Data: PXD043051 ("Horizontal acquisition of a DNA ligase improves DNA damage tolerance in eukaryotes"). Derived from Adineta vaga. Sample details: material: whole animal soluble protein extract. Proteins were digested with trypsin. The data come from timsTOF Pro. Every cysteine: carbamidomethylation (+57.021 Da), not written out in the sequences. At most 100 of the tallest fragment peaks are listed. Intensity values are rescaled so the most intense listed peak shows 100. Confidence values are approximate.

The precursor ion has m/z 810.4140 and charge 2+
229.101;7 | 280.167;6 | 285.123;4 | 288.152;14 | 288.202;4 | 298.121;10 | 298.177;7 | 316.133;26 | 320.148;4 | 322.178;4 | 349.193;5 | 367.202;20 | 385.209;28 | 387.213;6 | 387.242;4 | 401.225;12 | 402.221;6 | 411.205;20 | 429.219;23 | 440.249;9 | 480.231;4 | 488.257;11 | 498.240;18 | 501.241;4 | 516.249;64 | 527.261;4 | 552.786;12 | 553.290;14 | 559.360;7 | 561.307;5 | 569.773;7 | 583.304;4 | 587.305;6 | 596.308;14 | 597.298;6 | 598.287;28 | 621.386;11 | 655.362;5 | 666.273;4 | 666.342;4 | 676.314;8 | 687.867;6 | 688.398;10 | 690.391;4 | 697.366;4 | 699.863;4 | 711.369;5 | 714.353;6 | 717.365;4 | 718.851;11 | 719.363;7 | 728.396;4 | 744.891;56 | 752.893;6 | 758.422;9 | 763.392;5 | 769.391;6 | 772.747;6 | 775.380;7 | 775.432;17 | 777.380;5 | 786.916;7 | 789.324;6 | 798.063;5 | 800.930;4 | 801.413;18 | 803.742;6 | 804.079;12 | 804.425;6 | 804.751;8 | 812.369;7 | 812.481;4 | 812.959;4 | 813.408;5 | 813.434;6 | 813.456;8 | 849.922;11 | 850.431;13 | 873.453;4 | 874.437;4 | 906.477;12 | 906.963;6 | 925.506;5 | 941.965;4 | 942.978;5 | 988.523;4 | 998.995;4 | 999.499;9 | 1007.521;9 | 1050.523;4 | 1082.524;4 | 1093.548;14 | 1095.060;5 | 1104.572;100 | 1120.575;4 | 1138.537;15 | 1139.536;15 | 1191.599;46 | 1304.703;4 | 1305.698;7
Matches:
* MPSLSPTMSEGTIVR[Methyl] (prob. 75%)
* MPSLSPTMSE[Methyl]GTIVR (prob. 10%)
Fragment matches for the first candidate: 288.20: y2+; 559.36: y5+; 688.40: y6+; 775.43: y7+; 906.48: y8+; 1007.52: y9+; 1104.57: y10+; 552.79: y10++; 1191.60: y11+; 596.31: y11++; 1304.70: y12+; 744.89: y14++; 229.10: b2+; 316.13: b3+; 429.22: b4+; 516.25: b5+; 714.35: b7+; 587.31: y11-H2O++; 298.12: b3-H2O+; 411.21: b4-H2O+; 498.24: b5-H2O+; 401.23: a4+; 488.26: a5+; 801.41: p-H2O++; 280.17: int PSL-H2O; 298.18: int PSL; 385.21: int PSLS; 553.29: y10++ M+1